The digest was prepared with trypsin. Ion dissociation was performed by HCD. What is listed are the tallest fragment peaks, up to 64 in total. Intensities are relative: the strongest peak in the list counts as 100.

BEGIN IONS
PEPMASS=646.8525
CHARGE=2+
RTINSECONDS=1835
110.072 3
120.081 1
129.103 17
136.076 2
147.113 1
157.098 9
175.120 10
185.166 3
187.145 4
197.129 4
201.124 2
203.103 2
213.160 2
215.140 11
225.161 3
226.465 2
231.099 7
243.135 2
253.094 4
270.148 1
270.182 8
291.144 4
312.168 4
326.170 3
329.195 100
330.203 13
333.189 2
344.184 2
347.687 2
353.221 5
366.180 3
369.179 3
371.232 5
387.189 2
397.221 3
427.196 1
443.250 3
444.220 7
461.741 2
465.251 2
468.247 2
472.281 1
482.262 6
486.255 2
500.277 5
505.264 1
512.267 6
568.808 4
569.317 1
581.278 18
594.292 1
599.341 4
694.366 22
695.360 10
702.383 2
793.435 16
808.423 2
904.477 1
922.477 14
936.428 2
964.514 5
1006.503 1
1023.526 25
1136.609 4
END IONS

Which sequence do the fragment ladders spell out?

The precursor at m/z 646.8525 with charge 2+ has a neutral mass of 1291.690 Da.

With water plus a proton (19.018) as the starting point, the y ladder from the C-terminus reads:
y1 175.120: +156.102 = R
y3 329.195: +154.075 = possibly G + P
y4 444.220: +115.025 = D
y5 581.278: +137.058 = H
y6 694.366: +113.088 = L/I
y7 793.435: +99.069 = V
y8 922.477: +129.042 = E
y9 1023.526: +101.049 = T
y10 1136.609: +113.083 = L/I
Subtract the last y ion from the whole peptide (MH+): 156.09 = possibly R, or G + V

Stepping through the b ions from the N-terminus, beginning from a proton (1.007):
b ion 157.098: +156.091 = possibly R, or G + V
b ion 270.182: +113.084 = L/I
b ion 371.232: +101.050 = T
b ion 500.277: +129.045 = E
b ion 599.341: +99.064 = V
b ion 964.514: +365.173 = an unassigned stretch
Gap between the last b ion and the whole peptide (MH+, less water): 310.17 = an unassigned stretch

That gives [156.091 Da]LTEVLHD[154.075 Da]R; these steps do not settle the rest. Each L may be isoleucine.

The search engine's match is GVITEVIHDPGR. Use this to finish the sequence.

156.091: GV, 156.090 by calculation
154.075: PG, 154.074 by calculation
Total: 1291.688 Da calculated, 1291.690 Da from the precursor.

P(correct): 0.99
Explained peaks: 110.072 is imm. H, 129.103 is a2, 157.098 is b2, 175.120 is y1, 185.166 is internal VI-28, 187.145 is internal IT-28, 197.129 is internal IT-18, 203.103 is internal TE-28, 213.160 is internal VI, 215.140 is internal IT, 231.099 is internal TE, 253.094 is internal HD, 270.182 is b3, 312.168 is y3-17, 326.170 is internal ITE-18, 329.195 is y3, 344.184 is internal ITE, 347.687 is y6^2, 353.221 is b4-18, 366.180 is internal IHD, 371.232 is b4, 397.221 is y7^2, 427.196 is y4-17, 443.250 is internal VITE, 444.220 is y4, 461.741 is y8^2, 465.251 is internal VIHD, 472.281 is a5, 482.262 is b5-18, 500.277 is b5, 512.267 is y9^2, 568.808 is y10^2, 581.278 is y5, 599.341 is b6, 694.366 is y6, 793.435 is y7, 922.477 is y8, 964.514 is b9, 1006.503 is y9-17, 1023.526 is y9, 1136.609 is y10